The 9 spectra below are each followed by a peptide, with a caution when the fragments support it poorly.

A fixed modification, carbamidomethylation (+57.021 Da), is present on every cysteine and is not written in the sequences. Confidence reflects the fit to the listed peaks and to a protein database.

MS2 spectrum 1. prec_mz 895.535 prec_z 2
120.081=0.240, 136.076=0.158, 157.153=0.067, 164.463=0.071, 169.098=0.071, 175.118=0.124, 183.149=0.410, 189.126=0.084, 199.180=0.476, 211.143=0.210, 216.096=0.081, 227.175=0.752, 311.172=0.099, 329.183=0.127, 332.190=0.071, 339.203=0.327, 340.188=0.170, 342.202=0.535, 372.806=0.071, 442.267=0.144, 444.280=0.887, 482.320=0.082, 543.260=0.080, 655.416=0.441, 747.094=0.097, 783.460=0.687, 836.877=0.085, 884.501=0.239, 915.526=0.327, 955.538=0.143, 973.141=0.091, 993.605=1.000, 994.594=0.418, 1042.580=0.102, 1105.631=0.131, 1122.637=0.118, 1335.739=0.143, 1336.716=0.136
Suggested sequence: LLINTLEPLPLEPTVK (0.90)
Mods: none | Elemental formula: C84H144N18O24 | Cleavages seen: 5 of 15 | Protein's organism: Trypanosoma brucei | Observed mass: 1789.055 Da | Residues the ladder does not order: I3-L6, P8-L9, P10-E12, P13-K16
Fragment assignments: y4 at 444.280, y7 at 783.460, y9 at 993.605, y10 at 1122.637, b2 at 227.175, a2 at 199.180, int. PL-CO at 183.149, int. PL at 211.143, int. NT at 216.096, int. INT-H2O at 311.172, int. INT at 329.183, int. LEP at 340.188, int. LINT at 442.267

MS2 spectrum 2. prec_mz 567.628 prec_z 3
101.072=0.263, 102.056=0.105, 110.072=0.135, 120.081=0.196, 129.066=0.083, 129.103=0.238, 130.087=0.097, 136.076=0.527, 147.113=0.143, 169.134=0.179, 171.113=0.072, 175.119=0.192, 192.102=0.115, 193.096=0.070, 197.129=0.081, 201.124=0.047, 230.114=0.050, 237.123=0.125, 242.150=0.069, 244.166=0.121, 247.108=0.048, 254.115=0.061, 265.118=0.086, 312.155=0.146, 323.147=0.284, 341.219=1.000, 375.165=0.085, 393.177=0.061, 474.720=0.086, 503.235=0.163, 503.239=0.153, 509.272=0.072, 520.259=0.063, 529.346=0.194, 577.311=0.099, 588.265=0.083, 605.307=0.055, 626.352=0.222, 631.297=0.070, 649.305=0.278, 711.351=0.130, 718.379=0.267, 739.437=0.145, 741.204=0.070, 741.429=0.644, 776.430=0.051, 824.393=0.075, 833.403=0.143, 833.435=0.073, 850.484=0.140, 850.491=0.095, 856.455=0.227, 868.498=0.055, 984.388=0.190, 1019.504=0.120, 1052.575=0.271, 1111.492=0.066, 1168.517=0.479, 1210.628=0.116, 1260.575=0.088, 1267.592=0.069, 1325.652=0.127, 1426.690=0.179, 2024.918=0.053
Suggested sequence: HGGAPTQPVDPDALVAR (0.90)
Mods: none | Elemental formula: C73H117N23O24 | Cleavages seen: 6 of 16 | Protein's organism: Trypanosoma brucei | Observed mass: 1699.862 Da | Residues the ladder does not order: H1-A4, P5-Q7, P8-V9, P11-D12, A13-A16
Fragment assignments: y1 at 175.119, y5 at 529.346, y7 at 741.429, y8 at 856.455, y10 at 1052.575, b4 at 323.147, b7 at 649.305, b6-H2O at 503.235, b7-H2O at 631.297, int. PVD at 312.155, imm Q at 101.072, imm H at 110.072

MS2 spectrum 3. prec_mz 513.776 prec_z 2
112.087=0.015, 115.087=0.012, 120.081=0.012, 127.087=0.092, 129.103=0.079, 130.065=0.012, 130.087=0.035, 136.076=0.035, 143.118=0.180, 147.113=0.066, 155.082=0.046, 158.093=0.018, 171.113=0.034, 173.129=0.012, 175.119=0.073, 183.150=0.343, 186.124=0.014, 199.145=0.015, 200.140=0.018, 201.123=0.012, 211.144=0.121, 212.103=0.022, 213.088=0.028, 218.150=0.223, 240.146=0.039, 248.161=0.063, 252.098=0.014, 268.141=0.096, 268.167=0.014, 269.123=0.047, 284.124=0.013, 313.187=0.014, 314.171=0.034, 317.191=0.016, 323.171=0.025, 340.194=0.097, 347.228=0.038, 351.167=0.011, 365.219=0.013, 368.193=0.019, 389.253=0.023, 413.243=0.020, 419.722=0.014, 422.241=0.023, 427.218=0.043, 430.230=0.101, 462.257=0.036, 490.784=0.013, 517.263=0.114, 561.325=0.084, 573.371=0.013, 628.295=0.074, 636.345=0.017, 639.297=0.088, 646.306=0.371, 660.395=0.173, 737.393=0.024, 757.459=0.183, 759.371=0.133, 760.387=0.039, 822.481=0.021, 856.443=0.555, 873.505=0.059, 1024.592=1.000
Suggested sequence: GLPIESPDAK (0.99)
Mods: none | Elemental formula: C45H75N11O16 | Cleavages seen: 7 of 9 | Protein's organism: Trypanosoma brucei | Observed mass: 1025.537 Da | Residues the ladder does not order: G1-L2, P7-D8
Fragment assignments: y1 at 147.113, y2 at 218.150, y4 at 430.230, y5 at 517.263, y6 at 646.306, y8 at 856.443, b2 at 171.113, b3 at 268.167, y1-H2O at 129.103, y1-NH3 at 130.087, y2-H2O at 200.140, y2-NH3 at 201.123, y6-H2O at 628.295, y8-H2O++ at 419.722, a2 at 143.118, int. PDA at 284.124, int. PIES at 427.218, int. PIESPD at 639.297

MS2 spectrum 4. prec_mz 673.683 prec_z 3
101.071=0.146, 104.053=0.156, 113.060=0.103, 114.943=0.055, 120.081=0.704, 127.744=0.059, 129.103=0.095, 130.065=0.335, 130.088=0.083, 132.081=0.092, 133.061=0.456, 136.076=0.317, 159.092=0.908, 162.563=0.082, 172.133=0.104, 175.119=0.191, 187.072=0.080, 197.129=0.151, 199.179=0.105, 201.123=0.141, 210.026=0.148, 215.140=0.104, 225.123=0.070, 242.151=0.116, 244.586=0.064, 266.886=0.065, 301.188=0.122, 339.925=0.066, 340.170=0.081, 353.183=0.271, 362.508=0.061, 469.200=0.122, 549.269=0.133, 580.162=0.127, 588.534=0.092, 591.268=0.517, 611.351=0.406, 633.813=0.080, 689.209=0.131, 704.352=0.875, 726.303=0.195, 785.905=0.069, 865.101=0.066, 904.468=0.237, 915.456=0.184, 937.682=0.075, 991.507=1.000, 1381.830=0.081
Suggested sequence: ELQIVSNMISSLLQQCR (0.90)
Mods: only the fixed ones | Elemental formula: C84H147N25O28S2 | Cleavages seen: 6 of 16 | Protein's organism: Trypanosoma brucei | Observed mass: 2018.027 Da | Residues the ladder does not order: E1-M8, S11-L12, Q14-C16
Fragment assignments: y1 at 175.119, y4 at 591.268, y5 at 704.352, y7 at 904.468, y8 at 991.507, b8 at 915.456, b2-H2O at 225.123, b3-H2O at 353.183, a2 at 215.140, imm Q at 101.071, imm M at 104.053

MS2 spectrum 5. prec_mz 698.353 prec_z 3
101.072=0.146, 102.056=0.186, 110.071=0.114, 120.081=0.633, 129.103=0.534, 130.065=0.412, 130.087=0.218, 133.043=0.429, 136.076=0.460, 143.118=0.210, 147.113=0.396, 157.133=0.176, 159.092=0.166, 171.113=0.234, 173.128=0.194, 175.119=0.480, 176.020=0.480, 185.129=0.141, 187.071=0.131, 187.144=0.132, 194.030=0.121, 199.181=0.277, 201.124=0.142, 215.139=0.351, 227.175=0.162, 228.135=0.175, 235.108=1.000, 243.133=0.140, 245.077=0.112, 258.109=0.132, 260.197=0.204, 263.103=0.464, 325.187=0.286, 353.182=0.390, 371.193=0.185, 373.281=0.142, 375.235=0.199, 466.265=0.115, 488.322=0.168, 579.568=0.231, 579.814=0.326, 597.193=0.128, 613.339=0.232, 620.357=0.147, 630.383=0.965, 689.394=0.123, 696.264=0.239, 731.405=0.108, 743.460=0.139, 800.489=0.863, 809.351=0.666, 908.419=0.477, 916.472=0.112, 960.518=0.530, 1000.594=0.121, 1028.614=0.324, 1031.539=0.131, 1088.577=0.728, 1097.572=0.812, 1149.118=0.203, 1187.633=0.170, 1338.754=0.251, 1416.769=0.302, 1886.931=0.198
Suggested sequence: DFADEVTDTAGEELLALKR (0.60); or SIATRATGTRSM(+15.99)YQSTAFK (0.15)
Observed mass: 2092.037 Da
Fragment assignments, taking the likeliest candidate: y1 at 175.119, y9 at 1028.614, y13 at 1416.769, b2 at 263.103, a2 at 235.108, imm E at 102.056, imm F at 120.081

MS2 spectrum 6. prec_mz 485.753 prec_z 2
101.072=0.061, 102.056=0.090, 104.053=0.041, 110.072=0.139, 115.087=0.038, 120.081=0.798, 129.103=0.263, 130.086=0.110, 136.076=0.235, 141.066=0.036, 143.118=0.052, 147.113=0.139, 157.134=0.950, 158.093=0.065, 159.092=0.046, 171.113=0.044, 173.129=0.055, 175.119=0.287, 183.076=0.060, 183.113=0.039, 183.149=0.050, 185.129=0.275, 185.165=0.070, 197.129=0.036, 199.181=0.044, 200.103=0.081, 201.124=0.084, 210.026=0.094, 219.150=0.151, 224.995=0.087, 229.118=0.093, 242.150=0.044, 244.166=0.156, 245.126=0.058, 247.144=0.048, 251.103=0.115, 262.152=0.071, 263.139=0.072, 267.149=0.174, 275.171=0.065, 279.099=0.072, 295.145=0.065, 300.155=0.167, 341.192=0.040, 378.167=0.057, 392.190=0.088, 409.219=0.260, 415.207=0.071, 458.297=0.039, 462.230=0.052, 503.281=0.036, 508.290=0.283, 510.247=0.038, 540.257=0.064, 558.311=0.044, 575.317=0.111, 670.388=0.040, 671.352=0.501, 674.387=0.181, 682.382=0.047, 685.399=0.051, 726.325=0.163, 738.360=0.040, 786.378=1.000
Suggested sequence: ALDYVFSR (0.99)
Mods: none | Elemental formula: C45H67N11O13 | Cleavages seen: 6 of 7 | Protein's organism: Trypanosoma brucei | Observed mass: 969.491 Da | Residues the ladder does not order: A1-L2
Fragment assignments: y1 at 175.119, y2 at 262.152, y3 at 409.219, y4 at 508.290, y5 at 671.352, y6 at 786.378, b2 at 185.129, b3 at 300.155, y1-NH3 at 158.093, y2-NH3 at 245.126, y3-NH3 at 392.190, a2 at 157.134, int. LD-CO at 201.124, int. VF-CO at 219.150, int. LD at 229.118, int. VF at 247.144, int. DY-CO at 251.103, int. YV at 263.139, int. DY at 279.099, int. DYV at 378.167, imm F at 120.081, imm Y at 136.076

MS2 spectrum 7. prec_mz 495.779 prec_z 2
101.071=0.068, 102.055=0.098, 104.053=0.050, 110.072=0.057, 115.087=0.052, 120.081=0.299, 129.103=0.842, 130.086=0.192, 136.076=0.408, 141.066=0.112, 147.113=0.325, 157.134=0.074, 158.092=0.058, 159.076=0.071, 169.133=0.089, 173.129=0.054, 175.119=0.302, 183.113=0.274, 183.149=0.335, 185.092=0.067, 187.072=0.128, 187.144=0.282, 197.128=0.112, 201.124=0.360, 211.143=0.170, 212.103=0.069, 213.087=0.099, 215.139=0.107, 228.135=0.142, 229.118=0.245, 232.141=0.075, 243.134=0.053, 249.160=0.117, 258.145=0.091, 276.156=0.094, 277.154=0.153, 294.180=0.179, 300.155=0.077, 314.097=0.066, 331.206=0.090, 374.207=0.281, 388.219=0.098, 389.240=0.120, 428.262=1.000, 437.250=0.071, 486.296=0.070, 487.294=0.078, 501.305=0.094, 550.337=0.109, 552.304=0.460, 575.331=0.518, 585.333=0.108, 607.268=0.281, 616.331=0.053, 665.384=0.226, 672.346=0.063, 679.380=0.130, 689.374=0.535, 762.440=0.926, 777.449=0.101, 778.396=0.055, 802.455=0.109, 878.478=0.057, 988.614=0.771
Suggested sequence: LDPIYLEK (0.99)
Mods: none | Elemental formula: C47H75N9O14 | Cleavages seen: 6 of 7 | Protein's organism: Trypanosoma brucei | Observed mass: 989.543 Da | Residues the ladder does not order: L1-D2
Fragment assignments: y1 at 147.113, y2 at 276.156, y3 at 389.240, y4 at 552.304, y5 at 665.384, y6 at 762.440, b2 at 229.118, y1-H2O at 129.103, y1-NH3 at 130.086, y2-H2O at 258.145, a2 at 201.124, int. PIY at 374.207, int. PIYL at 487.294, int. PIYLE at 616.331, imm E at 102.055, imm Y at 136.076

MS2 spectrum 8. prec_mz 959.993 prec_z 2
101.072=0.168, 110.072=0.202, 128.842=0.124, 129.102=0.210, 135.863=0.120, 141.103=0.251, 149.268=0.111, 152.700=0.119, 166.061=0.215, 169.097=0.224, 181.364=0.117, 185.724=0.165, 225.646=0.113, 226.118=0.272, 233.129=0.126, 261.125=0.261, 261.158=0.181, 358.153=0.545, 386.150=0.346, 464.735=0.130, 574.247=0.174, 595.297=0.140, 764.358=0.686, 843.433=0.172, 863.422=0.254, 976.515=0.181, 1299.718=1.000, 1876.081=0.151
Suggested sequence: FSPAGCPLLLVGATSWDK (0.60)
Observed mass: 1917.971 Da
Fragment assignments: y7 at 764.358, y8 at 863.422, y9 at 976.515, y12 at 1299.718, y1-H2O at 129.102, int. PAG at 226.118, int. PAGC at 386.150

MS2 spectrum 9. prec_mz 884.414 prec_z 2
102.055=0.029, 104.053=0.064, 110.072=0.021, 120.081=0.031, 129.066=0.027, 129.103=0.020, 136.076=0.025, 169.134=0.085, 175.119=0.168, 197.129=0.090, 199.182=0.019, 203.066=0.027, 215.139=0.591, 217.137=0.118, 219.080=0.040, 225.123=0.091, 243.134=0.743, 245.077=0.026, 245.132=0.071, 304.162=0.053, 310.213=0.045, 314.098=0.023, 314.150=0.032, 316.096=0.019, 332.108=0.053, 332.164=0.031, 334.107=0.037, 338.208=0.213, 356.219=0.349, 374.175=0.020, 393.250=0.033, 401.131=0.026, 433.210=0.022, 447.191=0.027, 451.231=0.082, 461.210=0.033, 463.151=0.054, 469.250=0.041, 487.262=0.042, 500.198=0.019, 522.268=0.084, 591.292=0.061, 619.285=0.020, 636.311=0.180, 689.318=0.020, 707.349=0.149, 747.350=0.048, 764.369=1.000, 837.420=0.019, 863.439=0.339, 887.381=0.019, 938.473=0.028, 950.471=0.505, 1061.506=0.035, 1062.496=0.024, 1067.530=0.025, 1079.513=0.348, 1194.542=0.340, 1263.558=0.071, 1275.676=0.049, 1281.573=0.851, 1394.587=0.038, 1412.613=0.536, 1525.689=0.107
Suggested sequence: EIIMSDESVGANAFER (0.99)
Mods: none | Elemental formula: C74H118N20O28S | Cleavages seen: 14 of 15 | Observed mass: 1766.813 Da | Residues the ladder does not order: E1-I2
Fragment assignments: y1 at 175.119, y2 at 304.162, y3 at 451.231, y4 at 522.268, y5 at 636.311, y6 at 707.349, y7 at 764.369, y8 at 863.439, y9 at 950.471, y10 at 1079.513, y11 at 1194.542, y12 at 1281.573, y13 at 1412.613, y14 at 1525.689, b2 at 243.134, b3 at 356.219, b4 at 487.262, b6 at 689.318, y5-NH3 at 619.285, y7-NH3 at 747.350, y10-H2O at 1061.506, y10-NH3 at 1062.496, y12-H2O at 1263.558, b2-H2O at 225.123, b3-H2O at 338.208, b4-H2O at 469.250, b8-H2O at 887.381, a1 at 102.055, a2 at 215.139, int. GA at 129.066, int. SD at 203.066, int. IM-CO at 217.137, int. MS at 219.080, int. DE at 245.077, int. IM at 245.132, int. SDE-H2O at 314.098, int. MSD-H2O at 316.096, int. SDE at 332.108, int. IMS at 332.164, int. MSD at 334.107, int. IMSD at 447.191, int. MSDE at 463.151, imm M at 104.053, imm F at 120.081

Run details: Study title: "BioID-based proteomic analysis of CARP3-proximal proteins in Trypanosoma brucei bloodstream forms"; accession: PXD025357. The sample derives from Trypanosoma brucei. Protein digestion was performed with trypsin. The experiment used Q Exactive as its mass spectrometer. Charge deconvolution was applied to those fragments whose charge was readable.